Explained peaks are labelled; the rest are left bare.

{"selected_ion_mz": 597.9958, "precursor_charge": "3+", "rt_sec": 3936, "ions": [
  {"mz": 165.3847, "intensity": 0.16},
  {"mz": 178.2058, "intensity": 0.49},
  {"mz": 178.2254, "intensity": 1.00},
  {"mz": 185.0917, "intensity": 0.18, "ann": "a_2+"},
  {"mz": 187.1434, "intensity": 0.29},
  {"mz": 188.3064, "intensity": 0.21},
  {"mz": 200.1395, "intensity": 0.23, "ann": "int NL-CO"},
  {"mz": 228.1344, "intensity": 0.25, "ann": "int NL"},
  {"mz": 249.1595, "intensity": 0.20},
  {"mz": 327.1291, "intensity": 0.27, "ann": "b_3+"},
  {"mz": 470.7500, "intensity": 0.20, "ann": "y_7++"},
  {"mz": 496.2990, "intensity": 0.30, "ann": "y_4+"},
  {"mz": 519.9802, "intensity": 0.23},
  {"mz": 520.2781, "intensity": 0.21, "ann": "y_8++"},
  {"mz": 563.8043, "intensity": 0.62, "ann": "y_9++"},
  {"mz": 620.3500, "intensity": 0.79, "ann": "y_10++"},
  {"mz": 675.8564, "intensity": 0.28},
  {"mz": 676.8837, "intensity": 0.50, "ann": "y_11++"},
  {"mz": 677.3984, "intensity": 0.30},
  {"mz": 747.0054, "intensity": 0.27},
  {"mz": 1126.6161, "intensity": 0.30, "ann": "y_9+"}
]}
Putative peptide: DPNLLLSVSK(gg)DHALR 0.99
Formula: C77H130N24O25 | Calculated mass: 1790.9639 Da | Bond coverage: 7 of 14 | Source protein: Polycomb protein EED (EED, O75530) | Organism: Homo sapiens | Stretches of unproven order: D1-N3, S9-D11, H12-R15

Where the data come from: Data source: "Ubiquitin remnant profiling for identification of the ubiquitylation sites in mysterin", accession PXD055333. Sample origin: Homo sapiens. Recorded for this sample: strain: HEK293T; material: cells; genotype: mysterin ATPase mutant (K2426A/K2775A) overexpression; extract: K-ε-GG ubiquitin remnant peptide enrichment. The enzyme used for digestion was trypsin. Instrument and fragmentation method: Orbitrap Fusion Lumos, HCD.